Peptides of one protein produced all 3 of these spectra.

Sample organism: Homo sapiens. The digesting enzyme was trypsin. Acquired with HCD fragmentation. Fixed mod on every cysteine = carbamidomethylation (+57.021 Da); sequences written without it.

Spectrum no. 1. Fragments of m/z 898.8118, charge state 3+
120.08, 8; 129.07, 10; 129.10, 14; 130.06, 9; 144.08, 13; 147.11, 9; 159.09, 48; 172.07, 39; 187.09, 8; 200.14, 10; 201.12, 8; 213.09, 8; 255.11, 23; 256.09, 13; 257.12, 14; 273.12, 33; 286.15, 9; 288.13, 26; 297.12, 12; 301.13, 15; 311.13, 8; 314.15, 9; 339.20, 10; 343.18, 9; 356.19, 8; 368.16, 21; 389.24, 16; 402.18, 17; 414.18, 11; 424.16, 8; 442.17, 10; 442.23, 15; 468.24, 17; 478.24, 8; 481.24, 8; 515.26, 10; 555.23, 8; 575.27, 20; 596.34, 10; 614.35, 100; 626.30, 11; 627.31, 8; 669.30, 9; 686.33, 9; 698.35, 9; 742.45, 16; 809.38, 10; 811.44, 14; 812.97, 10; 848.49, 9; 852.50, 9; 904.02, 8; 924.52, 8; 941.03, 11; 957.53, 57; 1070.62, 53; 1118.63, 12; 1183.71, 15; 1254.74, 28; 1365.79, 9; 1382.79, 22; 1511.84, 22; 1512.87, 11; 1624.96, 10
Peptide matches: {"[+43.0058]-QTWNLQGQALEQAIISQKPQLEK": "confident"}
Fragment assignments: y1-H2O+ (129.10) | a1+ (144.08) | y1+ (147.11) | imm. W (159.09) | b1+ (172.07) | internal IS (201.12) | b2-H2O+ (255.11) | b2-NH3+ (256.09) | internal GQA (257.12) | b2+ (273.12) | internal TW (288.13) | internal WN (301.13) | internal QGQ (314.15) | internal PQL (339.20) | internal NLQ (356.19) | y3+ (389.24) | internal TWN (402.18) | b3-NH3+ (442.17) | internal QALE (442.23) | internal PQLE (468.24) | internal TWNL (515.26) | b4-H2O+ (555.23) | y5-H2O+ (596.34) | y5+ (614.35) | b5-NH3+ (669.30) | b5+ (686.33) | y6+ (742.45) | y14++ (812.97) | y15++ (848.49) | y7-H2O+ (852.50) | y16-NH3++ (904.02) | y17++ (941.03) | y8+ (957.53) | y9+ (1070.62) | y20++ (1118.63) | y10+ (1183.71) | y11+ (1254.74) | y12-NH3+ (1365.79) | y12+ (1382.79) | y13+ (1511.84) | y14+ (1624.96)

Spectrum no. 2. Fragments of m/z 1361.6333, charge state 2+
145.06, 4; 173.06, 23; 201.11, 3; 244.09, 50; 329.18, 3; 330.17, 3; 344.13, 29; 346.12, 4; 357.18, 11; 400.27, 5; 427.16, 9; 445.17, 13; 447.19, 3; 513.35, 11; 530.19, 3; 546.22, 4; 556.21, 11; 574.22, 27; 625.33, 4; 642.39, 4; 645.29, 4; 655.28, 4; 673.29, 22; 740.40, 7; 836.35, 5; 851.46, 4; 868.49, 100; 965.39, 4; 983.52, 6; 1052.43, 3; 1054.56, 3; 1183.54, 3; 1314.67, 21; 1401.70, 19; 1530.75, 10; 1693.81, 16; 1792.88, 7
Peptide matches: {"[+43.0058]-EALPMDTEVYESPYADPEEIRPK": "confident"}
Fragment assignments: a1+ (145.06) | b1+ (173.06) | b2+ (244.09) | a3+ (329.18) | internal TEV (330.17) | internal PMD (344.13) | internal DTE (346.12) | b3+ (357.18) | y3+ (400.27) | internal PMDT (445.17) | internal PYAD (447.19) | y4+ (513.35) | internal PMDTE (574.22) | internal PEEIR (625.33) | y5+ (642.39) | internal PMDTEV (673.29) | y7-NH3+ (851.46) | y7+ (868.49) | y8+ (983.52) | y9+ (1054.56) | y20++ (1183.54) | y11+ (1314.67) | y12+ (1401.70) | y13+ (1530.75) | y14+ (1693.81) | y15+ (1792.88)

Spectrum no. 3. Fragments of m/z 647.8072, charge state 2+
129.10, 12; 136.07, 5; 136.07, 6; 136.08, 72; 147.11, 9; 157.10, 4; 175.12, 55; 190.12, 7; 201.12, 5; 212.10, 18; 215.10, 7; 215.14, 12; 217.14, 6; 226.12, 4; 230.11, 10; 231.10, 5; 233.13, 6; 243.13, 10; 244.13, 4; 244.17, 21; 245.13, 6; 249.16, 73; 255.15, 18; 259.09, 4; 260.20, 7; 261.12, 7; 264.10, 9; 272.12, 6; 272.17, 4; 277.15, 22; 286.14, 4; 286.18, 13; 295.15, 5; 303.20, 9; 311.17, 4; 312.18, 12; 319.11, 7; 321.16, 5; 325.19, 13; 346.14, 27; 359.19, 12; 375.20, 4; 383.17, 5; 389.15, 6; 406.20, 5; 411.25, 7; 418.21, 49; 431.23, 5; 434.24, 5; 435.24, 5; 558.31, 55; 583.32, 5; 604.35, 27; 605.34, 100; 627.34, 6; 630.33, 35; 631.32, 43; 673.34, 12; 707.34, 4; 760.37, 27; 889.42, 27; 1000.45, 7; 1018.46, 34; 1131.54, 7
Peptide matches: {"YLEESN[+0.9840]FVHR": "confident"}
Fragment assignments: imm. Y (136.08) | y1+ (175.12) | internal LE-CO (215.14) | internal EE-CO (231.10) | internal LE (243.13) | a2+ (249.16) | internal EE (259.09) | b2+ (277.15) | y2-NH3+ (295.15) | y2+ (312.18) | b3+ (406.20) | y3+ (411.25) | y4+ (558.31) | y5+ (673.34) | y6+ (760.37) | y7+ (889.42) | y8-H2O+ (1000.45) | y8+ (1018.46) | y9+ (1131.54)

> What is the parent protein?
Tyrosine-protein kinase SYK (SYK, P43405).

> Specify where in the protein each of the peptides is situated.
QTWNLQGQALEQAIISQKPQLEK (134-156), EALPMDTEVYESPYADPEEIRPK (339-361), YLEESNFVHR (484-493).

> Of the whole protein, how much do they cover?
56 of the 635 residues, or 9%.